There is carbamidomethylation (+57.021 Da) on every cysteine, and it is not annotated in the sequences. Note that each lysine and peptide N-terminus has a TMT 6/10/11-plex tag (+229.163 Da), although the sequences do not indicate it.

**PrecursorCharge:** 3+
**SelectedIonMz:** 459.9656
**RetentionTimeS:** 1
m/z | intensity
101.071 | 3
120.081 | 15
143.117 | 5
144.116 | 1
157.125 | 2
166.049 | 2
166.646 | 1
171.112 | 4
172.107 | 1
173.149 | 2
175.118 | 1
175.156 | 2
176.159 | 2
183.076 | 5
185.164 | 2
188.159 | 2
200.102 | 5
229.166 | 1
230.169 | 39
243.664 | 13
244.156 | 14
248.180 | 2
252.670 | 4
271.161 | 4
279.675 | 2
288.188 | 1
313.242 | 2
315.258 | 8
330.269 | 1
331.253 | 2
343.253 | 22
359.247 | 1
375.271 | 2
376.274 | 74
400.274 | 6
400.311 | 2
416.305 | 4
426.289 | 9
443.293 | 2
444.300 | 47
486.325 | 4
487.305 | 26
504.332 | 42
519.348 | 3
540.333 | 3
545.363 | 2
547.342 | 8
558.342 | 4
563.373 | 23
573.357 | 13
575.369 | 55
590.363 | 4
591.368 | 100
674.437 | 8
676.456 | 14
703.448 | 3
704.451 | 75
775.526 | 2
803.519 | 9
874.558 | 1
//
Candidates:
- LTFLVAQK | 99%
Elemental formula: C60[13C]8H114N12[15N]2O15; Calculated mass: 1376.8797 Da; Explained intensity: 89%; Bonds covered: 7 of 7; From protein: Acetyl-CoA carboxylase 1 (Acaca, Q5SWU9); Protein positions: 1326-1333; Species: Mus musculus; Measured neutral mass: 1376.875 Da
Explained peaks: imm(Q) at 101.071, imm(F) at 120.081, int. VA-28 at 143.117, int. VA at 171.112, int. AQ-28 at 172.107, int. AQ at 200.102, whole tag at 230.169, y(2)-17(2+) at 244.156, y(2)(2+) at 252.670, y(3)-17(2+) at 279.675, y(3)(2+) at 288.188, a(1) at 315.258, b(1) at 343.253, y(1)-17 at 359.247, y(1) at 376.274, a(2) at 416.305, b(2)-18 at 426.289, b(2) at 444.300, y(2)-18 at 486.325, y(2)-17 at 487.305, y(2) at 504.332, y(3)-17 at 558.342, a(3) at 563.373, b(3)-18 at 573.357, y(3) at 575.369, b(3) at 591.368, y(4) at 674.437, a(4) at 676.456, b(4) at 704.451, a(5) at 775.526, b(5) at 803.519, b(6) at 874.558

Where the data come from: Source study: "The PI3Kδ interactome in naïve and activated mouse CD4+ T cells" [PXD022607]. Organism of origin: Mus musculus. Recorded for this sample: material: CD4+ T cell blasts; extract: streptavidin affinity purification; mixed: p110δ-AviTag vs control pull-down, unstimulated vs TCR-stimulated. Proteins were digested with trypsin. Fragment spectra were generated by HCD and measured on Q Exactive Plus.